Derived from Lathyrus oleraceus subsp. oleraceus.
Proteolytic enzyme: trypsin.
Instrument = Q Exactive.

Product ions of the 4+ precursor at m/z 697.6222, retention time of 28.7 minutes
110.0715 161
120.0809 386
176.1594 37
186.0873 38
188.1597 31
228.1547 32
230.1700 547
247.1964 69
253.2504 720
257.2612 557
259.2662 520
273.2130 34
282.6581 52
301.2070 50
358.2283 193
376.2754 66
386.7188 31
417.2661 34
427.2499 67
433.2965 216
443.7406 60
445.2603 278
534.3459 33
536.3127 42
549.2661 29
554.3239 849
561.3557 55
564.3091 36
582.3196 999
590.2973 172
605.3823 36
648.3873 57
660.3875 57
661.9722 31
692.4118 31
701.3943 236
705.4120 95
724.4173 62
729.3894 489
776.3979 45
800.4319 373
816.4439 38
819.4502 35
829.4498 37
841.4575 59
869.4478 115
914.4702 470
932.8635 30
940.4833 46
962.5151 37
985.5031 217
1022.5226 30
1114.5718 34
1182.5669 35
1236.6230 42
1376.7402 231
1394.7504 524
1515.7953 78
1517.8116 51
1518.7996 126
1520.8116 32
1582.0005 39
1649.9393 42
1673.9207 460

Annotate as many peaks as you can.
y_1 +K(+229.16) 376.2754
y_2 +G 433.2965
y_3 +Q 561.3557
y_4 +S 648.3873
y_5 +G 705.4120
y_7 +EQ 962.5151
y_8^2 +K(+229.16) 660.3875
y_9^2 +Q 724.4173
y_11 +PE 1673.9207
b_1 +(+229.16)-Q 358.2283
b_2 +S 445.2603
b_3 +H 582.3196
b_4 +F 729.3894
b_5 +A 800.4319
b_6 +N 914.4702
b_7 +A 985.5031
y_6-17 816.4439
b_2-18 427.2499
b_3-18 564.3091
b_3-18^2 282.6581
b_8-17^2 549.2661
a_2 417.2661
a_3 554.3239
a_4 701.3943
internal AN 186.0873
internal PEQK(+229.16)E 841.4575
H immonium 110.0715
F immonium 120.0809
tag ion 230.1700

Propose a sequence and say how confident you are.
(+229.16)-QSHFANAEPEQK(+229.16)EQGSQGK(+229.16) 99%

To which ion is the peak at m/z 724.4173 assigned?
Peak m/z 724.4173 -> y_9^2: the last 9 residues (QKEQGSQGK), charge 2+.

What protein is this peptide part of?
Convicilin (cvc, Q9M3X6, Pisum sativum), residues 583 to 601.